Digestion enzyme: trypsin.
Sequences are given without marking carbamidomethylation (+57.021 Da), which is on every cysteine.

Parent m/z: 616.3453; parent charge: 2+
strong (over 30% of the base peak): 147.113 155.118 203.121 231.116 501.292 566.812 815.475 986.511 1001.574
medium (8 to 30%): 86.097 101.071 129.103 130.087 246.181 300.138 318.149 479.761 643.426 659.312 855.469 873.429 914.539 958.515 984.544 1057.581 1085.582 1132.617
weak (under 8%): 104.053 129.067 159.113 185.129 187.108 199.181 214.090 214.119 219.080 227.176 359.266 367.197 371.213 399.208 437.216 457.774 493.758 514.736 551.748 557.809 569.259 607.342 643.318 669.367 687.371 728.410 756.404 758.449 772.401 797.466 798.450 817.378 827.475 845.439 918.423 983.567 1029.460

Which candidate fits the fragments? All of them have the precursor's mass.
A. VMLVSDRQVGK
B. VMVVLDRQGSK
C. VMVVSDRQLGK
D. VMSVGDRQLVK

The answer is D.

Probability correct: 99%
Explained peaks:
| m/z | ion |
|---|---|
| 86.10 | imm(L/I) |
| 101.07 | imm(Q) |
| 104.05 | imm(M) |
| 129.10 | y1-H2O+ |
| 130.09 | y1-NH3+ |
| 147.11 | y1+ |
| 159.11 | int. SV-CO |
| 187.11 | int. SV |
| 203.12 | a2+ |
| 219.08 | int. MS |
| 231.12 | b2+ |
| 246.18 | y2+ |
| 300.14 | b3-H2O+ |
| 318.15 | b3+ |
| 359.27 | y3+ |
| 371.21 | y6-NH3++ |
| 399.21 | b4-H2O+ |
| 437.22 | b8++ |
| 457.77 | y8++ |
| 493.76 | b9++ |
| 501.29 | y9++ |
| 557.81 | y10-H2O++ |
| 566.81 | y10++ |
| 607.34 | precursor-H2O++ |
| 643.43 | y5+ |
| 758.45 | y6+ |
| 797.47 | y7-H2O+ |
| 798.45 | y7-NH3+ |
| 815.48 | y7+ |
| 873.43 | b8+ |
| 914.54 | y8+ |
| 958.52 | a9+ |
| 983.57 | y9-H2O+ |
| 984.54 | y9-NH3+ |
| 986.51 | b9+ |
| 1001.57 | y9+ |
| 1057.58 | a10+ |
| 1085.58 | b10+ |
| 1132.62 | y10+ |